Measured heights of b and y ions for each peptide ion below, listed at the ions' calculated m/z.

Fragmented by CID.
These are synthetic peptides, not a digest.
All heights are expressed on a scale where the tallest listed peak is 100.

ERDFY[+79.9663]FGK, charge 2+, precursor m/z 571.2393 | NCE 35
204.134 <18> y2
286.151 <18> b2
351.203 <37> y3
401.178 <19> b3
428.667 <1> y6^2
469.676 <7> b6^2
498.187 <15> b7^2
506.718 <100> y7^2
548.246 <14> b4
594.232 <19> y4
741.301 <37> y5
791.276 <16> b5
856.328 <34> y6
938.344 <19> b6
995.366 <54> b7
1012.429 <1> y7

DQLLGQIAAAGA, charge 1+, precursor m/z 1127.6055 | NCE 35
601.330 <1> y7
655.341 <4> b6
658.352 <2> y8
768.425 <13> b7
771.436 <2> y9
839.462 <18> b8
910.499 <36> b9
981.536 <100> b10
1038.558 <36> b11

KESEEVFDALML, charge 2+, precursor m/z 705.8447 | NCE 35
258.145 <2> b2
263.142 <25> y2
376.226 <9> y3
447.264 <5> y4
474.219 <4> b4
518.235 <15> b9^2
562.291 <7> y5
574.777 <43> b10^2
603.262 <11> b5
640.297 <75> b11^2
808.427 <5> y7
849.399 <18> b7
937.470 <4> y8
964.426 <9> b8
1035.463 <25> b9
1066.513 <1> y9
1148.547 <100> b10
1153.545 <1> y10
1279.588 <6> b11

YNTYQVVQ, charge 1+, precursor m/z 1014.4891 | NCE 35
379.161 <2> b3
473.272 <4> y4
542.225 <2> b4
636.335 <4> y5
670.283 <11> b5
737.383 <4> y6
769.352 <50> b6
851.426 <100> y7
868.420 <90> b7

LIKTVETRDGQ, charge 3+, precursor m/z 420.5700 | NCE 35
227.175 <7> b2
238.117 <1> y4^2
288.640 <4> y5^2
319.125 <3> y3
342.718 <100> b6^2
353.162 <10> y6^2
355.270 <5> b3
393.242 <10> b7^2
402.696 <61> y7^2
453.220 <5> y8^2
456.318 <3> b4
471.293 <5> b8^2
475.226 <21> y4
517.267 <39> y9^2
528.806 <8> b9^2
555.386 <4> b5
557.317 <91> b10^2
573.809 <18> y10^2
576.274 <5> y5
684.429 <2> b6
705.316 <1> y6